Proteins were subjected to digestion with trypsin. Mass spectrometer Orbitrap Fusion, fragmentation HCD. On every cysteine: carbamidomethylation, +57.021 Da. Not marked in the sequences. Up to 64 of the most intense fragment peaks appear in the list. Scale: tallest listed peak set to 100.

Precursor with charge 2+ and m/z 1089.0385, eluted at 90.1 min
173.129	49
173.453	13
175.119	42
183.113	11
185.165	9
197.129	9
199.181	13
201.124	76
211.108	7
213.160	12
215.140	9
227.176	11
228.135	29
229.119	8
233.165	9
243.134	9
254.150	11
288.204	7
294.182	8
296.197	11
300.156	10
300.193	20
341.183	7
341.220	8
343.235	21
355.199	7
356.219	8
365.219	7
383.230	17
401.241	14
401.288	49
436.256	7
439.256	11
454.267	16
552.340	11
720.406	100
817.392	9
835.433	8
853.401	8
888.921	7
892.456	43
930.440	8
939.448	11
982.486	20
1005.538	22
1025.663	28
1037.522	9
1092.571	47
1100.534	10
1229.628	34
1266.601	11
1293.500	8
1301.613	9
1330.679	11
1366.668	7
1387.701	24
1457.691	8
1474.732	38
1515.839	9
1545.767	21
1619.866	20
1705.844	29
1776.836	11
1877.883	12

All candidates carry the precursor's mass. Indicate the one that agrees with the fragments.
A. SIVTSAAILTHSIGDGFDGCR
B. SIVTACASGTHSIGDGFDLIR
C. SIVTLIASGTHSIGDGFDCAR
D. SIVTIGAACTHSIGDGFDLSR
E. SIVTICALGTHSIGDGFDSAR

(B)
The b and y ion matches total 8 for A, 21 for B, 8 for C, 8 for D and 8 for E.

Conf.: confident, 99%
Fragment annotation: 175.119 = y1, 288.204 = y2, 401.288 = y3, 720.406 = y6, 835.433 = y7, 892.456 = y8, 1005.538 = y9, 1092.571 = y10, 1229.628 = y11, 1330.679 = y12, 1387.701 = y13, 1474.732 = y14, 1545.767 = y15, 853.401 = y16 2+, 1776.836 = y17, 888.921 = y17 2+, 1877.883 = y18, 939.448 = y18 2+, 201.124 = b2, 300.193 = b3, 401.241 = b4, 183.113 = b2-H2O, 383.230 = b4-H2O, 454.267 = b5-H2O, 930.440 = b10-H2O, 173.129 = a2, 185.165 = internal-IV-CO, 199.181 = internal-LI-CO, 213.160 = internal-IV, 227.176 = internal-LI, 229.119 = internal-DL